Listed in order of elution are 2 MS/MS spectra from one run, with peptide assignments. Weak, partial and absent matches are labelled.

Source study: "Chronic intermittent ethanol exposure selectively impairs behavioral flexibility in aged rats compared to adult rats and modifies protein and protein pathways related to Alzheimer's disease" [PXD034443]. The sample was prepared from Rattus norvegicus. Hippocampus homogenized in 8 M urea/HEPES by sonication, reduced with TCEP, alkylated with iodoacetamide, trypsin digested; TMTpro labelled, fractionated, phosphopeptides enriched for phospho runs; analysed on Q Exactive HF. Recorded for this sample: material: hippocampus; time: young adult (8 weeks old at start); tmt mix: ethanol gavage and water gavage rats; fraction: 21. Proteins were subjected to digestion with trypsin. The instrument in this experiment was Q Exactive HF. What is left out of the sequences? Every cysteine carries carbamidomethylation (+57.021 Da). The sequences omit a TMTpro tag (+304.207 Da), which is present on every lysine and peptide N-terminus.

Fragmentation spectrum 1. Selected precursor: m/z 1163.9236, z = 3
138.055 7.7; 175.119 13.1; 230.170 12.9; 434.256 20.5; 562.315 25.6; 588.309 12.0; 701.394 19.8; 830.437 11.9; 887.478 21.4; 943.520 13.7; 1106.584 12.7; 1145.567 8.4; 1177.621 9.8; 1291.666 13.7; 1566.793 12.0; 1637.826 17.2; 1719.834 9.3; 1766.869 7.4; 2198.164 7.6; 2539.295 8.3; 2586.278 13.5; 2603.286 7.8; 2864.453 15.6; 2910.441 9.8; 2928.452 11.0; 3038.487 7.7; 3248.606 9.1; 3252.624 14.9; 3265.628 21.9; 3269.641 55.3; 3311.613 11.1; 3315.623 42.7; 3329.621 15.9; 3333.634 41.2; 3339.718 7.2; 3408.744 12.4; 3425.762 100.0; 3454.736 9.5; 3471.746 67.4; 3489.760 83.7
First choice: unidentified

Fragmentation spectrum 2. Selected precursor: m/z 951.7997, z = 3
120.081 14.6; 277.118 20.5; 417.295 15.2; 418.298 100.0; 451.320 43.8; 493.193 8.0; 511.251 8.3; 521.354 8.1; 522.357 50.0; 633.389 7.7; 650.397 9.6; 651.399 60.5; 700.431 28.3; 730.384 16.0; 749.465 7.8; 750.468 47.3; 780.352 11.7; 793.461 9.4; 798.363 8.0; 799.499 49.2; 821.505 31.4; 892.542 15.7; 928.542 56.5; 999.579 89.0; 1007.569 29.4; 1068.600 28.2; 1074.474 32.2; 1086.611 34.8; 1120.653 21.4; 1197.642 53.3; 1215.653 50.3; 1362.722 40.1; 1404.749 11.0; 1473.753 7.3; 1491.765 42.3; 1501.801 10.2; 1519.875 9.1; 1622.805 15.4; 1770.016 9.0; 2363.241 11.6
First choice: no peptide assigned
A peptide near this m/z would explain some peaks: IPGQVEASEFEMILDAAVEAK/3 at m/z 952.52, with 451.320 [y1] | 522.357 [y2] | 651.399 [y3] | 700.431 [b4] | 750.468 [y4] | 799.499 [b5] | 821.505 [y5] | 892.542 [y6] | 928.542 [b6] | 999.579 [b7] | 1007.569 [y7] | 1086.611 [b8] | 1120.653 [y8] | 1215.653 [b9] | 1362.722 [b10] | 1491.765 [b11] | 1622.805 [b12]